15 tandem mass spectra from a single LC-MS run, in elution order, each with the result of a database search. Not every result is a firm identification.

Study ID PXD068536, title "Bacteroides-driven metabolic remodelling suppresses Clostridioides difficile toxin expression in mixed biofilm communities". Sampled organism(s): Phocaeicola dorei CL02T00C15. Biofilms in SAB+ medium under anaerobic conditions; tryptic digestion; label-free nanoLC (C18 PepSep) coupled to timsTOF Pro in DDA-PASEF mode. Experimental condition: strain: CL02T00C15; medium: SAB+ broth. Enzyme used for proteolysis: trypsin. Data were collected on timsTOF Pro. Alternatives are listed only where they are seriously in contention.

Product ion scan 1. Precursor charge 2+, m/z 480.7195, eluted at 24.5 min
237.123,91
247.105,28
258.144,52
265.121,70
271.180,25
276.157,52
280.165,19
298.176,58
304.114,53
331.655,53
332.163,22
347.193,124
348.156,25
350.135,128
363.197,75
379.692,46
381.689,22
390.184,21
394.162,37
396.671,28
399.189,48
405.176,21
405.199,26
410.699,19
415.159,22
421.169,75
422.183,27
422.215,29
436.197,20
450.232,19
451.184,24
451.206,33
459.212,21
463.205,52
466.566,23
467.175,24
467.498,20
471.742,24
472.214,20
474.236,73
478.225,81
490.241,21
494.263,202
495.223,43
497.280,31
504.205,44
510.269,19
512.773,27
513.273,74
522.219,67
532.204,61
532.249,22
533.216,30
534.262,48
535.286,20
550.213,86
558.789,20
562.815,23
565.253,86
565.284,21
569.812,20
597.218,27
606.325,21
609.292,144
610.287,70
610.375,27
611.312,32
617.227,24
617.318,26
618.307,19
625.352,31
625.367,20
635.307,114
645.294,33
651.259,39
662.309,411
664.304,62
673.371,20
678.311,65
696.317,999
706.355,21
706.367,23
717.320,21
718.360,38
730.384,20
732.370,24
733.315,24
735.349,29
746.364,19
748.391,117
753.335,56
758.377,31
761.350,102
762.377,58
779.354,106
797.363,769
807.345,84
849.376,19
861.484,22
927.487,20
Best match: YTSDFAEK
Estimated confidence: high, 99%
Precursor mass error: +0.9 ppm | Explained intensity: 47% | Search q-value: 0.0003 | Source protein: Thiol peroxidase (tpx, A0AB35C2C6)
Ion assignments: 696.317 (y6+) | 797.363 (y7+) | 494.263 (y4+) | 609.292 (y5+) | 350.135 (int(SDF)) | 347.193 (y3+) | 779.354 (y7-H2O+) | 237.123 (a2+) | 265.121 (b2+) | 678.311 (y6-H2O+) | 304.114 (int(TSD)) | 258.144 (y2-H2O+) | 276.157 (y2+) | 399.189 (y7++) | 247.105 (b2-H2O+) | 348.156 (int(FAE)) | 467.175 (b4+) | 451.184 (int(TSDF)) | 390.184 (y7-H2O++) | 472.214 (prec-NH3++)

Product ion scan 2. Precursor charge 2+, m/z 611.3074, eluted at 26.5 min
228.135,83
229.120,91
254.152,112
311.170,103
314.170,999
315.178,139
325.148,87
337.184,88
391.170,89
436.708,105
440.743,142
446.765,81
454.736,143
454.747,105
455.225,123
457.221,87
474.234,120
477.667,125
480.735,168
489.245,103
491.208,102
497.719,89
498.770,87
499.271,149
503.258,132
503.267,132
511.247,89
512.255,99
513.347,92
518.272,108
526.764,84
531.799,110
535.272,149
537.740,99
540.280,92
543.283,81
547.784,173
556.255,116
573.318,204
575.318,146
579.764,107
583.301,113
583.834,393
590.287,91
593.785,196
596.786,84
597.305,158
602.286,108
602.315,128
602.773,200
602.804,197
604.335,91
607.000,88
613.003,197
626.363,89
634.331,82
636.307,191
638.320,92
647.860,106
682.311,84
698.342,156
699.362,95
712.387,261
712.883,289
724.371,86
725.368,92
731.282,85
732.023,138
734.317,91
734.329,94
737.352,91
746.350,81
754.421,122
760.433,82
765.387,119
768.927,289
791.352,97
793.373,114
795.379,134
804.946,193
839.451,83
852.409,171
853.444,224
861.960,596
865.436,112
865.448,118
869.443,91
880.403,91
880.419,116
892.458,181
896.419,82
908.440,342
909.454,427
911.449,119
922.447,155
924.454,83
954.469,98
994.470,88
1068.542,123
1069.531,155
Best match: none found

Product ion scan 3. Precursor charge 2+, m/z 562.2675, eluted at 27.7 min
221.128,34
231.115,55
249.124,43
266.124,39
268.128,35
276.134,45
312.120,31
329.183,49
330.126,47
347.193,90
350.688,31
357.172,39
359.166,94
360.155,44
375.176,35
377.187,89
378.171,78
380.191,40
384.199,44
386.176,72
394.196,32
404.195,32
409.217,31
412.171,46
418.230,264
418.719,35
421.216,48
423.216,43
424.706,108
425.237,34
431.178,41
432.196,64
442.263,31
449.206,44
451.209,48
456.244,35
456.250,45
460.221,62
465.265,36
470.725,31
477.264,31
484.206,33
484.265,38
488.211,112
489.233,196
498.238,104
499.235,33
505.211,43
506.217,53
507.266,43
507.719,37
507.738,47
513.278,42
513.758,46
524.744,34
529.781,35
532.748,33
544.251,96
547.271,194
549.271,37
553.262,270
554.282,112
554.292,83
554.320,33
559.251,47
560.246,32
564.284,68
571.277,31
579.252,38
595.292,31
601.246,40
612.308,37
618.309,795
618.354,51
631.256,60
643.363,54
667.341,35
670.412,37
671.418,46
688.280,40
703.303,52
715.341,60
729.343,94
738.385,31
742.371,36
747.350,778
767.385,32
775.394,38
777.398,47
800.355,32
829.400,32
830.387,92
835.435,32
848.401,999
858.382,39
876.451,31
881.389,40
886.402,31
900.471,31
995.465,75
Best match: GAFTEAEAEAK
Estimated confidence: high, 99%
Precursor mass error: +1.0 ppm | Explained intensity: 60% | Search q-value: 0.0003 | Source protein: Small ribosomal subunit protein bS16 (rpsP, A0A5C6KMR1)
Ion assignments: 848.401 (y8+) | 618.309 (y6+) | 747.350 (y7+) | 553.262 (prec-H2O++) | 418.230 (y4+) | 489.233 (y9-H2O++) | 547.271 (y5+) | 488.211 (b5-H2O+) | 424.706 (y8++) | 498.238 (y9++) | 729.343 (y7-H2O+) | 359.166 (b4-H2O+) | 830.387 (y8-H2O+) | 347.193 (y3+) | 377.187 (b4+) | 995.465 (y9+) | 506.217 (b5+) | 329.183 (y3-H2O+) | 559.251 (b6-H2O+) | 276.134 (b3+) | 449.206 (int(AFTE)) | 249.124 (int(FT)) | 431.178 (int(TEAE)) | 524.744 (y10-H2O++) | 221.128 (int(FT-CO))

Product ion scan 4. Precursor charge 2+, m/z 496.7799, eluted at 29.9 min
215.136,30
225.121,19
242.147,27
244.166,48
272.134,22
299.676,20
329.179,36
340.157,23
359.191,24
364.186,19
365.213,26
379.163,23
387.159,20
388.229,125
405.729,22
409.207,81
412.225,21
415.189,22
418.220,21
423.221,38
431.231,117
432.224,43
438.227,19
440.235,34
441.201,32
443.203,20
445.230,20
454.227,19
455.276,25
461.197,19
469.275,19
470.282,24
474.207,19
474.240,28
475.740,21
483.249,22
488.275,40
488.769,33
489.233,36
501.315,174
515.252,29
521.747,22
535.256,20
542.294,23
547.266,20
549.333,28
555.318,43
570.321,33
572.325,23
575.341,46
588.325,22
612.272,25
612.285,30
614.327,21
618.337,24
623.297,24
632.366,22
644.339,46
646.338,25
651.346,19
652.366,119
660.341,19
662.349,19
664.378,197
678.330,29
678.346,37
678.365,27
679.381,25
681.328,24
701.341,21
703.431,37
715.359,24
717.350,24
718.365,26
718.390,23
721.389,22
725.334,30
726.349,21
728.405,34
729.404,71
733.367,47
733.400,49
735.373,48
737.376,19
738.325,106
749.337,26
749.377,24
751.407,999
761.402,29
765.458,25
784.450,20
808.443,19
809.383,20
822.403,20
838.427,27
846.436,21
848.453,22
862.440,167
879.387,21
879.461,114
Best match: LQSYIVNR
Estimated confidence: high, 99%
Precursor mass error: +0.2 ppm | Explained intensity: 46% | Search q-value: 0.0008
Ion assignments: 751.407 (y6+) | 664.378 (y5+) | 501.315 (y4+) | 862.440 (y7-NH3+) | 388.229 (y3+) | 431.231 (y7-H2O++) | 879.461 (y7+) | 733.400 (y6-H2O+) | 329.179 (b3+) | 440.235 (y7++) | 474.240 (b4-H2O+) | 242.147 (b2+) | 272.134 (y2-NH3+) | 225.121 (b2-NH3+) | 364.186 (int(SYI))

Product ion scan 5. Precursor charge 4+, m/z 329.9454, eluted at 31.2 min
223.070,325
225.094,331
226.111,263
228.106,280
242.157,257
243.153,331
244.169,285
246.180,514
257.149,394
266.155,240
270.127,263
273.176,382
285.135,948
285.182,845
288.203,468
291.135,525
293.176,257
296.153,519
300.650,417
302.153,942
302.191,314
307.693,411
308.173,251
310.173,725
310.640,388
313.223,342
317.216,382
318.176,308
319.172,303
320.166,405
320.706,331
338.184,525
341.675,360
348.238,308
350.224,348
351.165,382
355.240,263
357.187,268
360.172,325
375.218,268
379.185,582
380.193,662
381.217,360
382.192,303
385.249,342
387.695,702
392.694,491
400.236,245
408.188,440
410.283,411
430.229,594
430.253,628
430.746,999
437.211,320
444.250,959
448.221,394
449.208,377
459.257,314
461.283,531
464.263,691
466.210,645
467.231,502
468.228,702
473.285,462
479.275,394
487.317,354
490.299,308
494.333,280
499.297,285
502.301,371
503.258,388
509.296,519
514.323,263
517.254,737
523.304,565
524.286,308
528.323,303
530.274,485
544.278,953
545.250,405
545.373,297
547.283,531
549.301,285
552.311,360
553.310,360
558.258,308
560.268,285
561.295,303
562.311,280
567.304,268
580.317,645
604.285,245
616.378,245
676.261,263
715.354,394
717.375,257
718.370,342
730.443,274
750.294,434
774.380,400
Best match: ISHIEHLGIAVK
Estimated confidence: fairly high, 90%
Precursor mass error: -6.6 ppm | Explained intensity: 10% | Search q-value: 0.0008 | Source protein: Methylmalonyl-CoA epimerase (mce, A0A076ING3)
Ion assignments: 580.317 (b5+) | 338.184 (b3+) | 246.180 (y2+) | 320.166 (b3-H2O+) | 317.216 (y3+) | 552.311 (a5+) | 487.317 (y5+) | 490.299 (y9++) | 244.169 (y5++) | 717.375 (b6+)

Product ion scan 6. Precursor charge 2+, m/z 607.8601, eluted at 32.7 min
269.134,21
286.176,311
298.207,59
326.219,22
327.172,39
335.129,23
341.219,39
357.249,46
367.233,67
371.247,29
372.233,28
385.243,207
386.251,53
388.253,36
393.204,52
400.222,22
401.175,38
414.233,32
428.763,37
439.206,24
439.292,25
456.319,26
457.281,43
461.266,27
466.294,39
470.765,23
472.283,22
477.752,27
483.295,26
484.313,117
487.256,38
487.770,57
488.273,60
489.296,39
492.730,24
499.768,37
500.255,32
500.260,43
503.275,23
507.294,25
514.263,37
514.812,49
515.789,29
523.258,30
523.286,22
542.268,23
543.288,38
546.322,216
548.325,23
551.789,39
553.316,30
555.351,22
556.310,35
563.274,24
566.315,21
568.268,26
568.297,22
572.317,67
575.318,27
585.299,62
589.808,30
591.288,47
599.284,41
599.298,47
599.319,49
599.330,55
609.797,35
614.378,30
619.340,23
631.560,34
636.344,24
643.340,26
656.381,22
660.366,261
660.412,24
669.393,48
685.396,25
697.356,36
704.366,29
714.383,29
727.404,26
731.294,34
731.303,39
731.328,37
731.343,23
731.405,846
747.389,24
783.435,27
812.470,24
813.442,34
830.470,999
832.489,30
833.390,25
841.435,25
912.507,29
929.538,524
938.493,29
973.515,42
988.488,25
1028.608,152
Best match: unknown

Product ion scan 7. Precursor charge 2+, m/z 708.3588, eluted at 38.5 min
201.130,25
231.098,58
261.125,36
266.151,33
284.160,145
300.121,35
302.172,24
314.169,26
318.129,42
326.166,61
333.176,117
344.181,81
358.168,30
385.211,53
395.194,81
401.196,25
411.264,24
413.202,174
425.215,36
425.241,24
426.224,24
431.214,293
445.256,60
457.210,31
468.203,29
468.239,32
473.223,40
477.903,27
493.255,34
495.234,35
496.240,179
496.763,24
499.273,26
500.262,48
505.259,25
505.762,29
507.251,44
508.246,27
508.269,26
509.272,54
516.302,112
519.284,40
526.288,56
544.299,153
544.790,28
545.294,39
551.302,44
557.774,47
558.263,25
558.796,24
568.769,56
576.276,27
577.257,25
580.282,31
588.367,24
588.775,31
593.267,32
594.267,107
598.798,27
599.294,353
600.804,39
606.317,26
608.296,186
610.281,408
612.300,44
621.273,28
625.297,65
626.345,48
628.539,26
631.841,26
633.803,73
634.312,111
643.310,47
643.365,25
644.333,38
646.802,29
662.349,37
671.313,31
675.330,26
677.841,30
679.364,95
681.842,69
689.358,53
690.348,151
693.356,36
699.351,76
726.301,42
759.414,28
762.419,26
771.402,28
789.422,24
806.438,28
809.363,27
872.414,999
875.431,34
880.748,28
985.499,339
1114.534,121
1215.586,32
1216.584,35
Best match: LSTELYVNYGEK
Estimated confidence: high, 99%
Precursor mass error: +3.6 ppm | Explained intensity: 60% | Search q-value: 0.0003 | Source protein: Lipoprotein (E1J06_13170, A0AAX2R576)
Ion assignments: 872.414 (y7+) | 610.281 (y5+) | 599.294 (y10-H2O++) | 985.499 (y8+) | 431.214 (b4+) | 608.296 (y10++) | 496.240 (y4+) | 413.202 (b4-H2O+) | 544.299 (b5+) | 284.160 (b3-H2O+) | 1114.534 (y9+) | 333.176 (y3+) | 516.302 (a5+) | 344.181 (int(TEL)) | 699.351 (prec-H2O++) | 231.098 (int(TE)) | 526.288 (b5-H2O+) | 689.358 (b6-H2O+) | 557.774 (y9++) | 643.310 (y11-NH3++) | 318.129 (int(STE)) | 300.121 (int(STE-H2O)) | 1216.584 (y10+ M+1) | 493.255 (y8++) | 1215.586 (y10+) | 593.267 (y5-NH3+) | 806.438 (b7+) | 302.172 (b3+)

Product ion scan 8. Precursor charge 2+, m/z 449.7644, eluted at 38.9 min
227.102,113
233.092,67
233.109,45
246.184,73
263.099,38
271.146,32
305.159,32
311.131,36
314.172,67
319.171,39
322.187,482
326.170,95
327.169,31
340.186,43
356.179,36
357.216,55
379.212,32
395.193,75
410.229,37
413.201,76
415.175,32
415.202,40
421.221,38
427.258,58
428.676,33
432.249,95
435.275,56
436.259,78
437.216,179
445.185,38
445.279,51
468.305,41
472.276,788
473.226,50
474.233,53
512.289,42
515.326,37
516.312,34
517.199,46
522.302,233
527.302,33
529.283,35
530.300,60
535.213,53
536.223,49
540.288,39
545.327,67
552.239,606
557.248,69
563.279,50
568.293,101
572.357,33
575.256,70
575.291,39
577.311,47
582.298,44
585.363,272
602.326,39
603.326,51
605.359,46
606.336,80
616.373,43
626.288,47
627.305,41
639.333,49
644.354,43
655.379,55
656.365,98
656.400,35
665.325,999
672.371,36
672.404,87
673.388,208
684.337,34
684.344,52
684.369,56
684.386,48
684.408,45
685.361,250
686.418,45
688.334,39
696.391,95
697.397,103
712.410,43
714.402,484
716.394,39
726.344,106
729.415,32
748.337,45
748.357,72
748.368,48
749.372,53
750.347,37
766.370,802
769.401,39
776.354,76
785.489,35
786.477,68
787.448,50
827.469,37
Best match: LEAIDPLK
Estimated confidence: fairly high, 90%
Precursor mass error: -3.2 ppm | Explained intensity: 13% | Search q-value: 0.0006 | Source protein: 4-deoxy-L-threo-5-hexosulose-uronate ketol-isomerase (kduI, A0AAE4LWX6)
Ion assignments: 472.276 (y4+) | 585.363 (y5+) | 314.172 (b3+) | 427.258 (b4+) | 639.333 (b6+) | 656.400 (y6+)

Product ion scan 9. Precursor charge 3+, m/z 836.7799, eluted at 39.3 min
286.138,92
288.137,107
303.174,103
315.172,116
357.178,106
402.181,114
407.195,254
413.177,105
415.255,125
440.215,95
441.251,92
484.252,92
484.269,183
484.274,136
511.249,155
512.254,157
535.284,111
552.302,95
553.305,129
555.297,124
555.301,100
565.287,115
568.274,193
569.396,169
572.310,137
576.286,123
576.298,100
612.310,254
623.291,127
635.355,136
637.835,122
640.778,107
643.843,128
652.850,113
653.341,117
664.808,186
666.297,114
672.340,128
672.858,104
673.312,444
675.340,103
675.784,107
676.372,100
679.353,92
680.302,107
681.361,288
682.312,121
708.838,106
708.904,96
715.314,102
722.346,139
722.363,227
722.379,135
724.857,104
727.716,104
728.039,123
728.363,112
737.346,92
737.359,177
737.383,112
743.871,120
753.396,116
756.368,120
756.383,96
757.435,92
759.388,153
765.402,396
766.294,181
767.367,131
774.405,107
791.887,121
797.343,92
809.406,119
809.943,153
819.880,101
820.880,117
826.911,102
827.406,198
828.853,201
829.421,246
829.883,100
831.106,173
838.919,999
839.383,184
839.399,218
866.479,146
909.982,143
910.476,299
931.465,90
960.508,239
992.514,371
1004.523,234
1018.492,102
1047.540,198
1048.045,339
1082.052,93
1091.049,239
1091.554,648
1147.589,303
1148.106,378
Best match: LTISSSTSNNSFHIQNAHPVILK
Estimated confidence: fairly high, 90%
Precursor mass error: +1.8 ppm | Explained intensity: 21% | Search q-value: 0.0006 | Source protein: Lipoprotein (DWW04_02480, A0A0K2HDP7)
Ion assignments: 765.402 (y21+++) | 1048.045 (y19++ M+1) | 1147.589 (y21++) | 910.476 (y16++ M+1) | 960.508 (y17++) | 1091.049 (y20++) | 1047.540 (y19++) | 831.106 (prec-NH3+++) | 569.396 (y5+) | 759.388 (b8-H2O+) | 866.479 (y15++) | 909.982 (y16++) | 484.274 (b5-H2O+) | 415.255 (b4+) | 809.406 (b15++) | 680.302 (b13-NH3++) | 708.904 (y12++) | 1082.052 (y20-H2O++)

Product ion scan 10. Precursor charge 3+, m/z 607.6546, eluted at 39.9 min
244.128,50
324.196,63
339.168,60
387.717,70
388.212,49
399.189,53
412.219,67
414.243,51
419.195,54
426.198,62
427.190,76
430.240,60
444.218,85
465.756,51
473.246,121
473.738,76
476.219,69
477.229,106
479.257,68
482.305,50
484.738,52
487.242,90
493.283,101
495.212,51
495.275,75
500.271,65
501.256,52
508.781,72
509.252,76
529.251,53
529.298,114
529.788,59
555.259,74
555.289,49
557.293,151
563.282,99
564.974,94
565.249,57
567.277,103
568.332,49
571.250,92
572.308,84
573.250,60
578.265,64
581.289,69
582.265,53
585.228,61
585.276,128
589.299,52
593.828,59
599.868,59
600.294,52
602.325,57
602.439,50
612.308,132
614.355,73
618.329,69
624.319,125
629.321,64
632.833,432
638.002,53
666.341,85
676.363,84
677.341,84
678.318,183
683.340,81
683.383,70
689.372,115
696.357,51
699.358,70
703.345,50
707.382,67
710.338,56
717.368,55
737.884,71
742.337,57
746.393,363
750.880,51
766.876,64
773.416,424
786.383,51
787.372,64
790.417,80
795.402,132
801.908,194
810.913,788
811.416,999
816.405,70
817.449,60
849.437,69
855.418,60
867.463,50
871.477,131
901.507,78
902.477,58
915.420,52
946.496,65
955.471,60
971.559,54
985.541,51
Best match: ISELLEVSVSEIINFE
Estimated confidence: low, 60%
Ion assignments: 871.477 (b8+)

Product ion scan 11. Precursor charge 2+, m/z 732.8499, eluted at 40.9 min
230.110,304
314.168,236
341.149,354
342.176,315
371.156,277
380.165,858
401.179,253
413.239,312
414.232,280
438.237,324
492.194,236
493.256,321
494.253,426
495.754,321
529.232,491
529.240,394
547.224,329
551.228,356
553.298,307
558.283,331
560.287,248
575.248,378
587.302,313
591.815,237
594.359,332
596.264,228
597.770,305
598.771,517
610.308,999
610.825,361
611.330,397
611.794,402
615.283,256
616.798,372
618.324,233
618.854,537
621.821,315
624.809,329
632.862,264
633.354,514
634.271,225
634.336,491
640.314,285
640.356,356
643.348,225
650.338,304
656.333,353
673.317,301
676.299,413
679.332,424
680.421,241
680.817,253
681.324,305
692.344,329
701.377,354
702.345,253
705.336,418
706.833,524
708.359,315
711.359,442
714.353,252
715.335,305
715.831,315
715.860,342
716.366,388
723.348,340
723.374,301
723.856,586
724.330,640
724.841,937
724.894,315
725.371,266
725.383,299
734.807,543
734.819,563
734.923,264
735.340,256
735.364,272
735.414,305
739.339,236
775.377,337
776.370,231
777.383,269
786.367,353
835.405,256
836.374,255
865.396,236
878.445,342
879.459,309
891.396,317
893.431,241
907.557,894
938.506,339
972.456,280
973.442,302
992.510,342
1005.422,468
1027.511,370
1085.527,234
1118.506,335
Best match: no reliable match

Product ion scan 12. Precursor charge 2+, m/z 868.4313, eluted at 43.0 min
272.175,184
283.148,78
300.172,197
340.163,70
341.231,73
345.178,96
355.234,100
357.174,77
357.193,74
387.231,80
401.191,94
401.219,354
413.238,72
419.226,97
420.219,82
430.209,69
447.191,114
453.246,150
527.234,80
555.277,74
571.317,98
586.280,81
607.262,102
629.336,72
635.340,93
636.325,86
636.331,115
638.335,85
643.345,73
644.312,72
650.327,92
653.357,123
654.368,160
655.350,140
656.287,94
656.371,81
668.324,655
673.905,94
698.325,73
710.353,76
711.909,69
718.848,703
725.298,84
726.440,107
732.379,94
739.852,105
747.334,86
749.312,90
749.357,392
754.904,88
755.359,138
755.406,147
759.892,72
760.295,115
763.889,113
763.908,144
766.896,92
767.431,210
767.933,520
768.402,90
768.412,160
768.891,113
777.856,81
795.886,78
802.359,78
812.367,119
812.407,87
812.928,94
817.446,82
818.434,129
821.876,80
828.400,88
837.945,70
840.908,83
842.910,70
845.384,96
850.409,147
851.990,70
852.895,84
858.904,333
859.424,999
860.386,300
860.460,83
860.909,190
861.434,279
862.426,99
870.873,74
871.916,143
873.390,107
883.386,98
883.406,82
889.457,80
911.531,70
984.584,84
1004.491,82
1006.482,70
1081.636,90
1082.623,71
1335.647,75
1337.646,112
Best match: WLTPAYDAETQAEIK
Estimated confidence: fairly high, 90%
Precursor mass error: +0.9 ppm | Explained intensity: 28% | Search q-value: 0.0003
Ion assignments: 859.424 (prec-H2O++) | 718.848 (y13++) | 668.324 (y12++) | 401.219 (b3+) | 300.172 (b2+) | 272.175 (a2+) | 818.434 (y7+) | 447.191 (int(PAYD)) | 571.317 (y5-NH3+) | 732.379 (b6+) | 1004.491 (y9+) | 889.457 (y8+) | 1335.647 (y12+)

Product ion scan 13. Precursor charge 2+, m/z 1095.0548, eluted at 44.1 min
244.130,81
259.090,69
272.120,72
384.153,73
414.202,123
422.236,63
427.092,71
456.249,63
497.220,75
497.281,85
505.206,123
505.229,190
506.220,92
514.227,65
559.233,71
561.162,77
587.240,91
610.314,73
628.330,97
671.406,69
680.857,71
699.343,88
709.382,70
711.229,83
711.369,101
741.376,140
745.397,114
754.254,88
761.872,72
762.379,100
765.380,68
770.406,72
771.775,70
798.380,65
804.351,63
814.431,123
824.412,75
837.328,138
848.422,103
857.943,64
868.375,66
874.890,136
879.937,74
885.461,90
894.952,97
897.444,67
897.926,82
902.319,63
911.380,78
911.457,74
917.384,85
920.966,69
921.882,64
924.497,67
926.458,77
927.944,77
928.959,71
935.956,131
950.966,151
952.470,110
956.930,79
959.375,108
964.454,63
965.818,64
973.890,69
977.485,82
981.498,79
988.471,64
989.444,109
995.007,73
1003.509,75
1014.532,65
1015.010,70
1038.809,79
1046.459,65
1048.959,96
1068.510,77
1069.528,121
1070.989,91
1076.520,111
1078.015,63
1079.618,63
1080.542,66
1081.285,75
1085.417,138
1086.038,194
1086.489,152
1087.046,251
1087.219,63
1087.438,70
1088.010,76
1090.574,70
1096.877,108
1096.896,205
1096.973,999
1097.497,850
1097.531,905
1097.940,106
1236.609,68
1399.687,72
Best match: no peptide assigned

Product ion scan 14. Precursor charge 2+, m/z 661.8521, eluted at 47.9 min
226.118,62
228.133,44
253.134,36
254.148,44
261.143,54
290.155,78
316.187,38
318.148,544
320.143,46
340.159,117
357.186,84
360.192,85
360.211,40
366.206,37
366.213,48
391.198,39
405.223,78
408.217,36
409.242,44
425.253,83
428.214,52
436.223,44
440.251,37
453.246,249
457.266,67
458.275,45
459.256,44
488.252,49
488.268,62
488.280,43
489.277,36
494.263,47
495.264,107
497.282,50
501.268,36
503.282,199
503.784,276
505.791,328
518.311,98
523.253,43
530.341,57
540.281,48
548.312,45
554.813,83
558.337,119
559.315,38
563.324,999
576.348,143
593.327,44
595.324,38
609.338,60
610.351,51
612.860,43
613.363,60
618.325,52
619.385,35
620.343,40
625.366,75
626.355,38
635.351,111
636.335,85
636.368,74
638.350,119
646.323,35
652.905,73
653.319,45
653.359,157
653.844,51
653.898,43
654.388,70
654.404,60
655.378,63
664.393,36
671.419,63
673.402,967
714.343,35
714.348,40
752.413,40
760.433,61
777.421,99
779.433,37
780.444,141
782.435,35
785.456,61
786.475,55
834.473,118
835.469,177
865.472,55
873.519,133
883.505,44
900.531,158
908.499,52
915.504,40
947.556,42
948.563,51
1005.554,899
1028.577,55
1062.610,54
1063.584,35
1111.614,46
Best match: M[+15.9949]GIPQYVLMVR
Estimated confidence: high, 99%
Precursor mass error: +0.8 ppm | Explained intensity: 22% | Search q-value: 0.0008
Ion assignments: 1005.554 (y8+) | 318.148 (b3+) | 503.282 (y8++) | 780.444 (y6+) | 518.311 (y4+) | 290.155 (a3+) | 405.223 (y3+) | 908.499 (y7+) | 488.252 (int(PQYV)) | 254.148 (b3-CH4SO+) | 391.198 (int(QYV))

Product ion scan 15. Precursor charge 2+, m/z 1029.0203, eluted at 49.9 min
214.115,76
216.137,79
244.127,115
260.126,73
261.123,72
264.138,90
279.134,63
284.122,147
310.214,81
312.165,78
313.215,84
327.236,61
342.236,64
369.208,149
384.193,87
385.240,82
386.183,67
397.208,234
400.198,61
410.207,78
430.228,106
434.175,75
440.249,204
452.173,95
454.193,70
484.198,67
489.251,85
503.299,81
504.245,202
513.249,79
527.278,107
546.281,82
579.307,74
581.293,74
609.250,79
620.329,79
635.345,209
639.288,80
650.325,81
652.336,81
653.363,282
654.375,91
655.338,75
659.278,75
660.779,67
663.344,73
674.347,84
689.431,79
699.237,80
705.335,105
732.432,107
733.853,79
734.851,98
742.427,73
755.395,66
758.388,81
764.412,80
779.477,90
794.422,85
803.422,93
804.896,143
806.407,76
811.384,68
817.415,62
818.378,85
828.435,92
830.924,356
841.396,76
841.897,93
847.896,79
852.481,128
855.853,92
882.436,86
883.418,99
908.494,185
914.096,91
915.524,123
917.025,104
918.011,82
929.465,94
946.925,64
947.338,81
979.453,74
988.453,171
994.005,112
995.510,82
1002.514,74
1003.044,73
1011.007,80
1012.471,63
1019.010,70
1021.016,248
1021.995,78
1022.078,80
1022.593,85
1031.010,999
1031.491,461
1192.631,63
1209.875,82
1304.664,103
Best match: APDIPSATQWTSAIDLTNR
Estimated confidence: fairly high, 90%
Precursor mass error: +1.7 ppm | Explained intensity: 10% | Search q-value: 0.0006
Ion assignments: 830.924 (y15++) | 397.208 (b4+) | 284.122 (b3+) | 1304.664 (y11+) | 503.299 (y4+) | 652.336 (b7+) | 581.293 (b6+)